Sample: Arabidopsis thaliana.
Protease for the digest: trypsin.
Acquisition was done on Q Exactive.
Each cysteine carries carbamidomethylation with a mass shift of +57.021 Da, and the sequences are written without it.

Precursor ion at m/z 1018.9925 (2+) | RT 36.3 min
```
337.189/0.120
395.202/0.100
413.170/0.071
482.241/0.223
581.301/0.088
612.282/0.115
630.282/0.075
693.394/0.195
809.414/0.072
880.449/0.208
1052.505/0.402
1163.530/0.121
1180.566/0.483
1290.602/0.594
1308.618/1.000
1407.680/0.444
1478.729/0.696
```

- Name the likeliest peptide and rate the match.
  ELGMQAVQQGDADLVSYGR
Conf.: secure, 99%
Competing matches: n/a

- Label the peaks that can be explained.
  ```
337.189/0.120 n/a
395.202/0.100 y3
413.170/0.071 n/a
482.241/0.223 y4
581.301/0.088 y5
612.282/0.115 b6-H2O
630.282/0.075 b6
693.394/0.195 n/a
809.414/0.072 y7
880.449/0.208 y8
1052.505/0.402 y10
1163.530/0.121 y11-NH3
1180.566/0.483 y11
1290.602/0.594 y12-H2O
1308.618/1.000 y12
1407.680/0.444 y13
1478.729/0.696 y14
```

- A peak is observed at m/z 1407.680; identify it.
  m/z 1407.680 = y13; the last 13 residues (VQQGDADLVSYGR), charge 1+.

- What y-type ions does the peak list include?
  y3, y4, y5, y7, y8, y10, y11, y12, y13 and y14.

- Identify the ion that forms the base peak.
  The signal at m/z 1308.618 corresponds to y12, namely the last 12 residues (QQGDADLVSYGR), charge 1+.